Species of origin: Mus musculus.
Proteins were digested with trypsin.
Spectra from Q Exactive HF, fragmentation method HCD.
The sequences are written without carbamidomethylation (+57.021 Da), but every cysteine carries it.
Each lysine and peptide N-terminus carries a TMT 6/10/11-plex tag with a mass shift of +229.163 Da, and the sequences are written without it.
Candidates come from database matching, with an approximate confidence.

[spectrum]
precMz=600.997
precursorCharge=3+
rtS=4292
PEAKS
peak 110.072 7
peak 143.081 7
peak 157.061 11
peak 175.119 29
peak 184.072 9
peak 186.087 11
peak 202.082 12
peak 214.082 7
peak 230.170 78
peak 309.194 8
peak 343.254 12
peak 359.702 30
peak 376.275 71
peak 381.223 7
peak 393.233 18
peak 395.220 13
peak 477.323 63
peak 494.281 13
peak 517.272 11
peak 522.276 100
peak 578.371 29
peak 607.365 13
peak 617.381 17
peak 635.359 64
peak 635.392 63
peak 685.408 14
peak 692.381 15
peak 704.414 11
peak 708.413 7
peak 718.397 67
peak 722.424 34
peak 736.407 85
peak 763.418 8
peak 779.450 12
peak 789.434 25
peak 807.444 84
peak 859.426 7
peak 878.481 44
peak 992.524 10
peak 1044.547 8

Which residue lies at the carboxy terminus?
Lysine (K)

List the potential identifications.
* YEITAANSSGTTK 99%

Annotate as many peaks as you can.
376.275: y1+ +K | 477.323: y2+ +T | 578.371: y3+ +T | 635.392: y4+ +G | 722.424: y5+ +S | 393.233: b1+ +Y | 522.276: b2+ +E | 635.359: b3+ +I | 736.407: b4+ +T | 807.444: b5+ +A | 878.481: b6+ +A | 992.524: b7+ +N | 617.381: y4-H2O+ | 309.194: y4-H2O++ | 704.414: y5-H2O+ | 718.397: b4-H2O+ | 789.434: b5-H2O+ | 494.281: a2+ | 607.365: a3+ | 708.413: a4+ | 779.450: a5+ | 143.081: internal-AA | 184.072: internal-NS-H2O | 186.087: internal-AN | 202.082: internal-NS | 230.170: whole tag

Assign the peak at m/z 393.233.
The ion at m/z 393.233 is b1+, corresponding to the first residue (Y), charge 1+.